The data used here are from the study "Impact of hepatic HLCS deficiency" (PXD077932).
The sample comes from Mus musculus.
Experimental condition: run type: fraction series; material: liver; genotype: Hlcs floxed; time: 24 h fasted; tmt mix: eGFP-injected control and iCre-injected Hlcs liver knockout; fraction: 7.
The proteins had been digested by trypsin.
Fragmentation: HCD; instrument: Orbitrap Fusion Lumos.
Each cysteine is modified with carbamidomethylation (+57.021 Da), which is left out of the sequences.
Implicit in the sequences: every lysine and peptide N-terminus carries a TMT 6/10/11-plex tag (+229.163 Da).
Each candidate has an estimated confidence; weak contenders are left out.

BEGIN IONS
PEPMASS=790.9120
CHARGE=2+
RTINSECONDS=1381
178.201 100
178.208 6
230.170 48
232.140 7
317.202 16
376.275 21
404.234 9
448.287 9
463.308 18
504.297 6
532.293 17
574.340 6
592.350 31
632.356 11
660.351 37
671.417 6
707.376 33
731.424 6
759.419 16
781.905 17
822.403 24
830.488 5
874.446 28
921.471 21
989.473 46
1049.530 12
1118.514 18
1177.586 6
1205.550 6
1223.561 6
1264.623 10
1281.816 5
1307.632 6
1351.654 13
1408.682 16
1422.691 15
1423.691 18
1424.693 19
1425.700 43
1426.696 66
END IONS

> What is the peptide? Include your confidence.
1. SSQQVDDESK (confidence 99%)

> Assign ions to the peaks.
376.275 (y1), 463.308 (y2), 592.350 (y3), 707.376 (y4), 822.403 (y5), 921.471 (y6), 1049.530 (y7), 1177.586 (y8), 1264.623 (y9), 317.202 (b1), 404.234 (b2), 532.293 (b3), 660.351 (b4), 759.419 (b5), 874.446 (b6), 989.473 (b7), 1118.514 (b8), 1205.550 (b9), 574.340 (y3-H2O), 504.297 (a3), 632.356 (a4), 731.424 (a5), 781.905 (precursor-H2O++), 230.170 (whole tag)

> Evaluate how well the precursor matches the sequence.
Error in ppm: 0.0 (calculated m/z 790.9120).

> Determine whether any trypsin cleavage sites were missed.
Missed cleavages: none.

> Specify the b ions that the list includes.
b1, b2, b3, b4, b5, b6, b7, b8 and b9.